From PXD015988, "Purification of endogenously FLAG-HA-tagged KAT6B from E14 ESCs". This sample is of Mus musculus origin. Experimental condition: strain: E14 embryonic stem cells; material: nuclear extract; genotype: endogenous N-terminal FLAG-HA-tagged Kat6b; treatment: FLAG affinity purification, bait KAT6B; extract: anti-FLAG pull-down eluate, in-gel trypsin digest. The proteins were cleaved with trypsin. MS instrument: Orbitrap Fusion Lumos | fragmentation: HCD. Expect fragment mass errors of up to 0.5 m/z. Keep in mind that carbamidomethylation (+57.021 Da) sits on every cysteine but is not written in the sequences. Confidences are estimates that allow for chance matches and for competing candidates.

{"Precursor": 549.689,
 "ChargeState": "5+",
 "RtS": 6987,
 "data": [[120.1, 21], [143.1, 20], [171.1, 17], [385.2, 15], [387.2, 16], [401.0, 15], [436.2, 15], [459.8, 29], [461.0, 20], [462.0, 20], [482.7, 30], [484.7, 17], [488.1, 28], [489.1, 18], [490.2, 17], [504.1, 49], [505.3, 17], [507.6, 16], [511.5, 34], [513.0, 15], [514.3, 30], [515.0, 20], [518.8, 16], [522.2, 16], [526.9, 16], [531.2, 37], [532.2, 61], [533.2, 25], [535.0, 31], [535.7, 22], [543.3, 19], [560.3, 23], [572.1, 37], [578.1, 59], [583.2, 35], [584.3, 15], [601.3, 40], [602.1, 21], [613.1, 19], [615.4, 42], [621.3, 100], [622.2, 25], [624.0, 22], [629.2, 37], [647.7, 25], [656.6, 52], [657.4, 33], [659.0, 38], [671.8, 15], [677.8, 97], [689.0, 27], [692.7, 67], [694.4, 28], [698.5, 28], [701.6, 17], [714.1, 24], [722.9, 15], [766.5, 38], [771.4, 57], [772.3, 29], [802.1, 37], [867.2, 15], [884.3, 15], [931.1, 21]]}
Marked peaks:
504.1	y9^2+
560.3	y10^2+
694.4	y12^2+
722.9	y13^2+
766.5	y14^2+
511.5	y14^3+
802.1	y15^2+
535.0	y15^3+
578.1	y16^3+
931.1	y17^2+
621.3	y17^3+
659.0	y18^3+
677.8	y19^3+
385.2	b3
514.3	b4
601.3	b5
771.4	b7
884.3	b8
602.1	b5 isotope
772.3	b7 isotope
Shortlist:
1. REVESIGLEEASGMHLPERPIAAPR - 99%
Chemical formula: C117H194N36O38S
Calculated mass: 2743.4075 Da
Cleavages seen: 13 of 24
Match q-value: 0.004
Protein: Bromodomain-containing protein 1 (Brd1, G5E8P1)
Protein positions: 668-692
Protein's organism: Mus musculus
Order not shown by the fragments: R1-V3, M14-H15, P17-R25